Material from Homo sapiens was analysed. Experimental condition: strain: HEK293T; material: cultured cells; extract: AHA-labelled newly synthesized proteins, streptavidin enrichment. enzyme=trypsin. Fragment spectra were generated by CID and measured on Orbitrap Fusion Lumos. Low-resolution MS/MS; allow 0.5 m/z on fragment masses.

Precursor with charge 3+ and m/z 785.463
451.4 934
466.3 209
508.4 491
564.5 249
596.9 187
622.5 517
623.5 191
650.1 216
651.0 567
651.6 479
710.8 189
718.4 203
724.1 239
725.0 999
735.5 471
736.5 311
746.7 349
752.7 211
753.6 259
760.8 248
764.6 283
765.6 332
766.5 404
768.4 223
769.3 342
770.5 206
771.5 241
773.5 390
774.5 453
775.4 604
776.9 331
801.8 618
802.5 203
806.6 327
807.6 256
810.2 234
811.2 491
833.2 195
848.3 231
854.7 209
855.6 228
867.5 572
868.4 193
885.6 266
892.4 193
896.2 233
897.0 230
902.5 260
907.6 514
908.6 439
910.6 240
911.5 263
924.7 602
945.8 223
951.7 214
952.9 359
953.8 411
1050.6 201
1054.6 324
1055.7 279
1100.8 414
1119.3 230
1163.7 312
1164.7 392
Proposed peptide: [TMTpro]-LAGLEYVLHFTALNGK[TMTpro]
Estimated probability: 0.99
Modified residues: a TMTpro tag on the N-terminus and a TMTpro tag on K16; Elemental formula: C98[13C]14H178N22[15N]4O28; Calculated monoisotopic mass: 2353.3655 Da; Matched intensity: 29%; Cleavages seen: 10 of 15; Organism: Homo sapiens; Observed mass: 2353.367 Da
Assignments:
451.4  y1
508.4  y2
622.5  y3
623.5  y3 iso1
651.0  b9²⁺
735.5  y4
806.6  y5
867.5  b13²⁺
896.2  y13-H2O²⁺
907.6  y6
951.7  b6
952.9  b15²⁺
1050.6  b7
1054.6  y7
1163.7  b8